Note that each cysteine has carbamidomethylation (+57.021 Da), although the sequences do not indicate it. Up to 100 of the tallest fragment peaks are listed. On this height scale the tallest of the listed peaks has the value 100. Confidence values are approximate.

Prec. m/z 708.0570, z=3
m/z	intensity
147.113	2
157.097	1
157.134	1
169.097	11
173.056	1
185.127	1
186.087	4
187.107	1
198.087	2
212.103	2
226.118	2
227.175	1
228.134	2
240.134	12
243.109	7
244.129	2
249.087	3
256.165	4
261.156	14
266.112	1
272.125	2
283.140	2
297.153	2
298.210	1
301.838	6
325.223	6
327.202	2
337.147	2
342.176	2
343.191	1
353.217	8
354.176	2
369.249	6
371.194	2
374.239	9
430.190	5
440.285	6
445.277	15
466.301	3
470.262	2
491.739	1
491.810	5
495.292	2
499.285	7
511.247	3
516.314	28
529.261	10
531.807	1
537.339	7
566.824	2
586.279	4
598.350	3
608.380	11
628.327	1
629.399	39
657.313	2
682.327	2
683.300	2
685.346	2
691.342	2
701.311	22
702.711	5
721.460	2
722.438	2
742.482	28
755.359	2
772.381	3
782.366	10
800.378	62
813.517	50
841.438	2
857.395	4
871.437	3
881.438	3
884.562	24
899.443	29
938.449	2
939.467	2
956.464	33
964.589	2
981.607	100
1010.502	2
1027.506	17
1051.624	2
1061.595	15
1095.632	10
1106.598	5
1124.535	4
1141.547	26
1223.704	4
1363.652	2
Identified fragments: y1+ at 147.113 | int VG at 157.097 | int AI-CO at 157.134 | int PA at 169.097 | b2+ at 173.056 | int AI at 185.127 | int AN at 186.087 | int NP at 212.103 | int IL at 227.175 | int LN at 228.134 | int PAA at 240.134 | int GAN at 243.109 | y2-NH3+ at 244.129 | int VVG at 256.165 | y2+ at 261.156 | int VGD at 272.125 | int ANP at 283.140 | int AIL at 298.210 | int VVGA at 327.202 | int VGAN at 342.176 | int PAAI at 353.217 | int ANPA at 354.176 | int AAIL at 369.249 | int VGDV at 371.194 | y3+ at 374.239 | b4+ at 430.190 | y4+ at 445.277 | int PAAIL at 466.301 | y5-NH3+ at 499.285 | b5-H2O+ at 511.247 | y5+ at 516.314 | b5+ at 529.261 | int PAAILA at 537.339 | b6+ at 586.279 | y6+ at 629.399 | b15-NH3++ at 682.327 | b7-H2O+ at 683.300 | b7+ at 701.311 | y7+ at 742.482 | a8+ at 772.381 | b8-H2O+ at 782.366 | b8+ at 800.378 | y8+ at 813.517 | b9-H2O+ at 881.438 | y9+ at 884.562 | b9+ at 899.443 | b10-H2O+ at 938.449 | b10+ at 956.464 | y10-NH3+ at 964.589 | y10+ at 981.607 | b11+ at 1027.506 | b12-NH3+ at 1124.535 | b12+ at 1141.547 | y13+ at 1223.704 | b15-NH3+ at 1363.652
Possible peptides:
  DGEKVGDVVGANPAAILAALNK	99%
Modified residues: none; Error: +2.9 ppm; Cleavages seen: 19 of 21; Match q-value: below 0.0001; Observed mass: 2121.149 Da; Order taken from the database: D1-G2, E3-K4

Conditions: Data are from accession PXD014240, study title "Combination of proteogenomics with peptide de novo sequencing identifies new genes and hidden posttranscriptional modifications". The sample was sourced from Sordaria macrospora. The enzyme used for digestion was trypsin.